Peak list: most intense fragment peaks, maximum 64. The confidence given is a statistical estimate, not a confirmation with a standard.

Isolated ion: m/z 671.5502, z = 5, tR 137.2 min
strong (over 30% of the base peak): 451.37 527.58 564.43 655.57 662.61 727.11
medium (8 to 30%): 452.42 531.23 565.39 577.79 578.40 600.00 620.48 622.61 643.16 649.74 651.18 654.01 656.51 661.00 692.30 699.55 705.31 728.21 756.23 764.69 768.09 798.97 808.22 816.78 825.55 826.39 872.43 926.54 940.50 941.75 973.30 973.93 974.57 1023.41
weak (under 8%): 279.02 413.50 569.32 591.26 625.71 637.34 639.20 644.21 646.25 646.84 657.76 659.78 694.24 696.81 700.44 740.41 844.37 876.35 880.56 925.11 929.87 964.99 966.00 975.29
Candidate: (+304.21)-ILMYDITNEESFNAVQDWSTQIK(+304.21)
Assignment confidence: almost certain
Mass error: -0.0 ppm | Cleavages seen: 9 of 22 | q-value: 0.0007 | Observed mass: 3352.715 Da | Cleavage: one end was not made by the enzyme | Residues whose order the peaks leave open: I1-M3, T7-N13, A14-V15, Q16-W18, S19-Q21
Assigned peaks:
451.37: y1 +K(+304.21)
564.43: y2 +I
880.56: y5 +STQ
655.57: y8 2+ +QDW
740.41: y10 2+ +AV
662.61: b3 +(+304.21)-ILM
825.55: b4 +Y
940.50: b5 +D
527.58: b6 2+ +I
452.42: y1 13C
826.39: b4 13C

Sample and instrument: Organism: Mus musculus. Sample conditions: material: retina; mixed conditions: nine mouse strains at 4, 12 and 18 months, both sexes, plus pooled carrier channel. The peptides come from proteins digested with trypsin. The peptide ions were fragmented by CID; the mass spectrometer was Orbitrap Eclipse. Expect fragment mass errors of up to 0.5 m/z.